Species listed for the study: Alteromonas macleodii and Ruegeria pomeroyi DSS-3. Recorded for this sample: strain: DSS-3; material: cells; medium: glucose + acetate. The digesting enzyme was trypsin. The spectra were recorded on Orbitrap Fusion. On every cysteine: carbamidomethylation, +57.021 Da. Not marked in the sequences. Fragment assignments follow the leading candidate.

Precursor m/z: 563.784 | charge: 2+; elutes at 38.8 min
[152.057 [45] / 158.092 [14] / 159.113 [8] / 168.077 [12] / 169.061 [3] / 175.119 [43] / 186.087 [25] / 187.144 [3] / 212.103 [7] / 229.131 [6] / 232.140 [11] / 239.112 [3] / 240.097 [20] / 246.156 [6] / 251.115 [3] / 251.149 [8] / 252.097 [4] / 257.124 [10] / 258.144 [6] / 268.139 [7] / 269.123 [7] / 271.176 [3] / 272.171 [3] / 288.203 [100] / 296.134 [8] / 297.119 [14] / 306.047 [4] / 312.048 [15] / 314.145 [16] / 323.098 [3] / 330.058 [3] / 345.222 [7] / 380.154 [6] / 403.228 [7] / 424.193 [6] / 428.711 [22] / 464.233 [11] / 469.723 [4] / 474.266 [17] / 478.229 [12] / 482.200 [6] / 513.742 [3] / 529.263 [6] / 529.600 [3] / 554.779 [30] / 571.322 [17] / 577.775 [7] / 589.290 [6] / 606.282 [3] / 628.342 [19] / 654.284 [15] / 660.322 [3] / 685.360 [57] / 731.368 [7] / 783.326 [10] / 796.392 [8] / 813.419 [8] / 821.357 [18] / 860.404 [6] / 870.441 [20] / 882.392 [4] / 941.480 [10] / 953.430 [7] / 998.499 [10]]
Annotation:
| m/z | ion |
|---|---|
| 175.119 | y1+ +R |
| 288.203 | y2+ +L |
| 403.228 | y3+ +D |
| 474.266 | y4+ +A |
| 571.322 | y5+ +P |
| 628.342 | y6+ +G |
| 685.360 | y7+ +G |
| 813.419 | y8+ +Q |
| 870.441 | y9+ +G |
| 941.480 | y10+ +A |
| 998.499 | y11+ +G |
| 186.087 | b2+ +QG |
| 257.124 | b3+ +A |
| 314.145 | b4+ +G |
| 271.176 | y2-NH3+ |
| 796.392 | y8-NH3+ |
| 168.077 | b2-H2O+ |
| 169.061 | b2-NH3+ |
| 239.112 | b3-H2O+ |
| 240.097 | b3-NH3+ |
| 296.134 | b4-H2O+ |
| 297.119 | b4-NH3+ |
| 424.193 | b5-H2O+ |
| 482.200 | b6-NH3+ |
| 821.357 | b10-H2O+ |
| 158.092 | a2+ |
| 229.131 | a3+ |
| 554.779 | prec-H2O++ |
| 212.103 | internal-GGP |
Peptide matches: {"QGAGQGGPADLR": "99%"}
Modified residues: none
Theoretical neutral mass: 1125.5527 Da
Matched intensity: 65%
Protein match: Single-stranded-DNA-specific exonuclease RecJ (recJ, Q5LSN5)
Residues: 426-437
Measured neutral mass: 1125.553 Da
Residues whose order the peaks leave open: none